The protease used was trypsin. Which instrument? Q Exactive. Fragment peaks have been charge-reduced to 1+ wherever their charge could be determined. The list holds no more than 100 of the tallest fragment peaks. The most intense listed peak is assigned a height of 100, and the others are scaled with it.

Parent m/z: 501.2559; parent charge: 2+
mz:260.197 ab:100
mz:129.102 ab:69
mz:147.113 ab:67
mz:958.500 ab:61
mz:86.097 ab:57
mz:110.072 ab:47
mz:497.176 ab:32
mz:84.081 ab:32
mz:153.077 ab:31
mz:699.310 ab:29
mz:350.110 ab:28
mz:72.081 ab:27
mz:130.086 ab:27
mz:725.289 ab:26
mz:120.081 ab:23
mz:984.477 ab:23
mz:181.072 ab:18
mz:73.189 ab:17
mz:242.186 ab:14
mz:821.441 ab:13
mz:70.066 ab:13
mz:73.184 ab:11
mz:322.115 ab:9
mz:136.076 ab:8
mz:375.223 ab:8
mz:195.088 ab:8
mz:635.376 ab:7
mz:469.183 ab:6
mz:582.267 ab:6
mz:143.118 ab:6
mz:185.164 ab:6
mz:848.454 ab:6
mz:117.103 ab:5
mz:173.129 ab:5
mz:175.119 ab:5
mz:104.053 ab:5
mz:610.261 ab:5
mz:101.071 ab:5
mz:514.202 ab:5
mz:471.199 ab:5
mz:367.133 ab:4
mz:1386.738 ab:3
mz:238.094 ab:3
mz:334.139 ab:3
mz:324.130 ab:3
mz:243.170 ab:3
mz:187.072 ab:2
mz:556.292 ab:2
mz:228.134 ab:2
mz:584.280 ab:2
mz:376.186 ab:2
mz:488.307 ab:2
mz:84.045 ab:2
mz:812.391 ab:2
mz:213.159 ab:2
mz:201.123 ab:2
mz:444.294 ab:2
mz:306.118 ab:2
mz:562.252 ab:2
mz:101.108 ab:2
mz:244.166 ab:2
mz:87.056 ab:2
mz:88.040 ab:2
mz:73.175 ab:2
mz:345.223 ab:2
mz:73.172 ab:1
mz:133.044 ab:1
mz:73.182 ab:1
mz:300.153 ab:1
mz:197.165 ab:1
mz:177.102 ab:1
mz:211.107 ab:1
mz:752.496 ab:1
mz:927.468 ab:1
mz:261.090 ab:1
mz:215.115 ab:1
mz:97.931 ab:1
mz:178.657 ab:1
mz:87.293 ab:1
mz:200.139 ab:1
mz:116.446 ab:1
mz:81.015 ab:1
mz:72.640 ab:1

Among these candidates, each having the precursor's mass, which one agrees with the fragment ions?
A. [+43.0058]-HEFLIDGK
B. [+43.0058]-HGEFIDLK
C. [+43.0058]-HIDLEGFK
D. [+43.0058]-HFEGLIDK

B, peptide [+43.0058]-HGEFIDLK. Totals of matched b and y ions: 3 for A, 10 for B, 3 for C and 6 for D.

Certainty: 0.90
Fragment assignments:
- 84.045: imm. E-18
- 84.081: imm. K-17
- 86.097: imm. L/I
- 88.040: imm. D
- 101.108: imm. K
- 110.072: imm. H
- 120.081: imm. F
- 129.102: y1-18
- 130.086: y1-17
- 147.113: y1
- 153.077: a1
- 181.072: b1
- 187.072: int. GE
- 238.094: b2
- 242.186: y2-18
- 243.170: y2-17
- 260.197: y2
- 334.139: int. GEF
- 367.133: b3
- 375.223: y3
- 376.186: int. FID
- 488.307: y4
- 514.202: b4
- 635.376: y5
- 821.441: y7